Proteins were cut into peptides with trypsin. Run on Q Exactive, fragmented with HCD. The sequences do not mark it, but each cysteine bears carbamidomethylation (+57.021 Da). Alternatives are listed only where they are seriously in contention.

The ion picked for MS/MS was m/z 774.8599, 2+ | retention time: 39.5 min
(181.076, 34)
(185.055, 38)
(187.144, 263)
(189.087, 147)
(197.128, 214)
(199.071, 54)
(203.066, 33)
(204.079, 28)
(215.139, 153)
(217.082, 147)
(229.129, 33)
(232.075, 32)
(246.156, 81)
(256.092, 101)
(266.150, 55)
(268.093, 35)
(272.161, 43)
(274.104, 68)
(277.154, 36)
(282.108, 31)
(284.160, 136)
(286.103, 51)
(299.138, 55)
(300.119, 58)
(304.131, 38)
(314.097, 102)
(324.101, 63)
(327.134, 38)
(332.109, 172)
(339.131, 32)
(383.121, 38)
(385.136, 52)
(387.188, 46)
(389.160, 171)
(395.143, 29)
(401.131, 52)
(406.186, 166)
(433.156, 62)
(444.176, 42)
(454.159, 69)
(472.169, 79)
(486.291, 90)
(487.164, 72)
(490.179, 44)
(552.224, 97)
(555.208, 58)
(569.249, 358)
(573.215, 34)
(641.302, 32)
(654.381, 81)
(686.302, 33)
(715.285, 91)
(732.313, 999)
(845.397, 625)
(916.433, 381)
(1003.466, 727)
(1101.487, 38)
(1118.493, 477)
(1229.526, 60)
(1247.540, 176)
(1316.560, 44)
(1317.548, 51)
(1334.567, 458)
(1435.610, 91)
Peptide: LTSEDSAIYYCAR
Confidence in the match: 0.85
Close rivals: LTSEDSALYYCAR (confidence 0.10)
The I/L forms fit the peaks equally well.
Monoisotopic mass: 1547.6926 Da | Explained intensity: 87% | Cleavages seen: 11 of 12 | Precursor neutral mass: 1547.705 Da | Order not shown by the fragments: A12-R13
Labelled peaks for the first candidate:
246.156 y2
406.186 y3
569.249 y4
732.313 y5
845.397 y6
916.433 y7
1003.466 y8
1118.493 y9
1247.540 y10
1334.567 y11
1435.610 y12
215.139 b2
229.129 y2-NH3
389.160 y3-NH3
552.224 y4-NH3
715.285 y5-NH3
1229.526 y10-H2O
1316.560 y11-H2O
1317.548 y11-NH3
197.128 b2-H2O
284.160 b3-H2O
686.302 b7-H2O
187.144 a2
185.055 internal DS-H2O
189.087 internal TS
199.071 internal SE-H2O
203.066 internal DS
204.079 internal CA-CO
217.082 internal SE
232.075 internal CA
256.092 internal DSA-H2O
272.161 internal SAI
274.104 internal DSA
277.154 internal IY
299.138 internal YY-CO
314.097 internal SED-H2O
324.101 internal YC
327.134 internal YY
332.109 internal SED
387.188 internal DSAI
433.156 internal TSED
487.164 internal YYC